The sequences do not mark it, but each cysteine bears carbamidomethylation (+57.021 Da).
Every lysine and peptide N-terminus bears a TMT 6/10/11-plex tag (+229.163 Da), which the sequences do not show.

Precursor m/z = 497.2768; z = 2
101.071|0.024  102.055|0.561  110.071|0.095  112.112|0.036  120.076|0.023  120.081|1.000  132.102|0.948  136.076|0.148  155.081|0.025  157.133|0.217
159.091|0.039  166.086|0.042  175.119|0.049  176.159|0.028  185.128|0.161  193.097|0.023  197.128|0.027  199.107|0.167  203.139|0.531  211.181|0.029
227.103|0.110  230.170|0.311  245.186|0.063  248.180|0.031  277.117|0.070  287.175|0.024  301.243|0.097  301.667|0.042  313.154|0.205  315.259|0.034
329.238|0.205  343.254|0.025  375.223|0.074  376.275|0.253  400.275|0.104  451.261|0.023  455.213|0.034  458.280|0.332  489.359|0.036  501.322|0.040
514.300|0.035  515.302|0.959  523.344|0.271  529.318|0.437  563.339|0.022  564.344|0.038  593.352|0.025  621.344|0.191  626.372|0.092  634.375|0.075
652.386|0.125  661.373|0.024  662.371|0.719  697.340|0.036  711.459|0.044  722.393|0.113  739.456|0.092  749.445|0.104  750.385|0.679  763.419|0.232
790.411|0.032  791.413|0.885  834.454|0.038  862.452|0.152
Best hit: VADFEAL
Confidence in the match: 98%
Other candidates: nothing close
Mods: only the fixed ones | Theoretical neutral mass: 992.5382 Da | Matched intensity: 60% | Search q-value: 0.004 | Organism: Oceanidesulfovibrio marinus | Precursor neutral mass: 992.539 Da | Peptide ends: one end was not made by the enzyme
Assigned peaks:
101.071|0.024(?)  102.055|0.561(E immonium)  110.071|0.095(?)  112.112|0.036(?)  120.076|0.023(?)  120.081|1.000(F immonium)  132.102|0.948(y(1))  136.076|0.148(?)  155.081|0.025(?)  157.133|0.217(?)
159.091|0.039(?)  166.086|0.042(?)  175.119|0.049(?)  176.159|0.028(?)  185.128|0.161(y(2)-18)  193.097|0.023(?)  197.128|0.027(?)  199.107|0.167(?)  203.139|0.531(y(2))  211.181|0.029(?)
227.103|0.110(?)  230.170|0.311(whole tag)  245.186|0.063(?)  248.180|0.031(?)  277.117|0.070(internal-FE)  287.175|0.024(?)  301.243|0.097(a(1))  301.667|0.042(?)  313.154|0.205(?)  315.259|0.034(?)
329.238|0.205(b(1))  343.254|0.025(?)  375.223|0.074(?)  376.275|0.253(?)  400.275|0.104(b(2))  451.261|0.023(?)  455.213|0.034(?)  458.280|0.332(?)  489.359|0.036(?)  501.322|0.040(?)
514.300|0.035(?)  515.302|0.959(b(3))  523.344|0.271(?)  529.318|0.437(?)  563.339|0.022(?)  564.344|0.038(?)  593.352|0.025(?)  621.344|0.191(?)  626.372|0.092(?)  634.375|0.075(a(4))
652.386|0.125(?)  661.373|0.024(?)  662.371|0.719(b(4))  697.340|0.036(?)  711.459|0.044(?)  722.393|0.113(?)  739.456|0.092(?)  749.445|0.104(?)  750.385|0.679(?)  763.419|0.232(a(5))
790.411|0.032(?)  791.413|0.885(b(5))  834.454|0.038(a(6))  862.452|0.152(b(6))

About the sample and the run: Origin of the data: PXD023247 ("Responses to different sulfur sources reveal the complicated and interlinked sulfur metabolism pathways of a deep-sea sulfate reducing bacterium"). The sample analysed here came from Oceanidesulfovibrio marinus. Experimental condition: run type: fraction series; strain: CS1; material: cells. For digestion, trypsin was used. Spectra were acquired by HCD fragmentation; the instrument was Q Exactive Plus.